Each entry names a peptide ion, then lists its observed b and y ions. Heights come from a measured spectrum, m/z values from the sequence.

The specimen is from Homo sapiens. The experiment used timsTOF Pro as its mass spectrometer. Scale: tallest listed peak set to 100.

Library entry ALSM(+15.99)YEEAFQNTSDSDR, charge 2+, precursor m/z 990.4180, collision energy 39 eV
(377.178, 77.3) [y3]
(582.259, 76.1) [b5]
(794.328, 100.0) [y7]
(840.344, 94.3) [b7]
(922.386, 62.5) [y8]
(1069.454, 36.4) [y9]
(1140.492, 60.2) [y10]

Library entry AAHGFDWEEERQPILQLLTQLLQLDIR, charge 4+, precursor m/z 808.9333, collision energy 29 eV
(288.203, 43.6) [y2]
(379.232, 46.7) [y6++]
(403.230, 52.4) [y3]
(484.230, 25.6) [b5]
(499.803, 38.8) [y8++]
(516.314, 49.8) [y4]
(550.327, 50.2) [y9++]
(606.869, 51.1) [y10++]
(644.373, 62.1) [y5]
(727.440, 37.0) [y12++]
(728.816, 26.0) [b12++]
(757.457, 100.0) [y6]
(833.884, 28.2) [b14++]
(870.541, 22.9) [y7]
(890.426, 39.6) [b15++]
(954.455, 36.1) [b16++]
(998.599, 4.0) [y8]
(1010.997, 37.5) [b17++]
(1067.539, 37.9) [b18++]
(1099.647, 30.4) [y9]
(1118.063, 35.7) [b19++]
(1182.093, 39.6) [b20++]

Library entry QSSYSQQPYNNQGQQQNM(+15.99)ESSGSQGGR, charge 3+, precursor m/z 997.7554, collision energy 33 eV
(417.220, 23.4) [y4]
(466.193, 66.9) [b4]
(504.252, 53.9) [y5]
(561.274, 55.2) [y6]
(563.233, 42.8) [y11++]
(648.306, 75.3) [y7]
(681.284, 37.0) [b6]
(735.338, 52.0) [y8]
(783.832, 56.5) [y15++]
(809.342, 100.0) [b7]
(847.861, 33.8) [y16++]
(864.381, 15.6) [y9]
(904.882, 73.4) [y17++]
(906.395, 48.7) [b8]
(961.904, 57.8) [y18++]
(1069.458, 44.8) [b9]
(1091.962, 83.1) [y20++]
(1253.517, 40.3) [y12]
(1263.536, 64.3) [y23++]
(1297.544, 27.9) [b11]

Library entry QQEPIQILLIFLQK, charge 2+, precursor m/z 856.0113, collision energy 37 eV
(388.255, 89.9) [y3]
(535.324, 35.4) [y4]
(596.304, 48.5) [b5]
(648.408, 100.0) [y5]
(724.362, 100.0) [b6]
(761.492, 52.5) [y6]
(874.576, 49.5) [y7]
(987.660, 9.1) [y8]
(1325.855, 40.4) [y11]

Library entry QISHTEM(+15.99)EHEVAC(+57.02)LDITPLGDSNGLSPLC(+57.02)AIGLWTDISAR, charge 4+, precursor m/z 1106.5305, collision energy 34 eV
(333.188, 40.4) [y3]
(662.347, 44.7) [y6]
(830.430, 99.1) [y15++]
(848.426, 71.0) [y7]
(915.483, 100.0) [y17++]
(961.510, 80.7) [y8]
(1005.948, 85.1) [b17++]
(1016.020, 89.5) [y19++]
(1018.532, 51.8) [y9]

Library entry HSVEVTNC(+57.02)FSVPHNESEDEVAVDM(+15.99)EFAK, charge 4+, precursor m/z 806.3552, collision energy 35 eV
(428.199, 76.7) [y7++]
(453.209, 54.8) [b4]
(463.718, 69.9) [y8++]
(464.203, 69.9) [b8++]
(537.737, 100.0) [b9++]
(552.278, 44.7) [b5]
(581.253, 55.8) [b10++]
(641.296, 30.6) [y5]
(653.325, 70.4) [b6]
(756.323, 54.8) [y6]
(767.368, 54.8) [b7]
(807.846, 67.5) [y14++]
(855.392, 80.1) [y7]
(869.386, 37.4) [b15++]
(926.429, 51.5) [y8]
(927.399, 39.3) [b8]
(977.423, 50.5) [b17++]
(981.923, 56.3) [y17++]
(1025.497, 10.2) [y9]
(1034.937, 29.1) [b18++]
(1099.458, 81.5) [b19++]
(1184.511, 36.4) [b21++]
(1260.568, 27.7) [b11]
(1269.567, 17.0) [y11]

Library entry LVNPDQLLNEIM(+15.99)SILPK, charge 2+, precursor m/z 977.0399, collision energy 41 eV
(213.160, 97.3) [b2]
(327.203, 100.0) [b3]
(557.366, 30.2) [y5]
(704.401, 36.8) [y6]
(893.509, 23.1) [b8]
(946.528, 47.8) [y8]
(1060.571, 13.7) [y9]

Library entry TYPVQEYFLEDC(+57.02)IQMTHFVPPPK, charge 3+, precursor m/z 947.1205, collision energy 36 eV
(265.118, 58.3) [b2]
(362.171, 7.7) [b3]
(438.271, 100.0) [y4]
(461.239, 57.7) [b4]
(537.340, 34.6) [y5]
(589.298, 30.8) [b5]
(718.341, 69.2) [b6]
(727.868, 73.7) [y12++]
(849.903, 39.1) [y14++]
(906.445, 41.7) [y15++]
(922.515, 34.6) [y8]
(979.979, 64.1) [y16++]
(1028.472, 23.1) [b8]
(1053.555, 14.7) [y9]
(1061.510, 62.2) [y17++]
(1126.032, 39.1) [y18++]
(1181.614, 33.3) [y10]
(1190.061, 15.4) [y19++]
(1201.545, 60.3) [b19++]
(1239.595, 44.2) [y20++]
(1288.122, 75.6) [y21++]

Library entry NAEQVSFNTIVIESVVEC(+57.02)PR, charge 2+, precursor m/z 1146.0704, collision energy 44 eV
(272.172, 73.5) [y2]
(542.257, 65.9) [b5]
(660.313, 52.3) [y5]
(759.382, 50.0) [y6]
(776.357, 100.0) [b7]
(1203.600, 49.2) [b11]
(1515.784, 89.4) [y13]

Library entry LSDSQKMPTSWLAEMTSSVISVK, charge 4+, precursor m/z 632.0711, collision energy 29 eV
(576.302, 26.7) [y11++]
(632.844, 17.7) [y12++]
(659.336, 7.2) [b6]
(723.358, 18.9) [b13++]
(725.884, 100.0) [y13++]
(790.376, 11.0) [b7]
(868.450, 27.8) [y16++]
(887.429, 13.0) [b8]

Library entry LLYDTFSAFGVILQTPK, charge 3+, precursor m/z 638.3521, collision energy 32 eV
(244.166, 48.1) [y2]
(473.272, 6.1) [y4]
(586.356, 21.5) [y5]
(606.313, 64.1) [b5]
(699.440, 68.5) [y6]
(753.382, 56.9) [b6]
(762.409, 22.7) [y14++]
(798.508, 29.8) [y7]
(840.414, 29.8) [b7]
(855.530, 100.0) [y8]
(911.451, 30.9) [b8]
(1002.598, 26.0) [y9]
(1115.541, 53.0) [b10]
(1160.667, 30.9) [y11]
(1214.609, 21.5) [b11]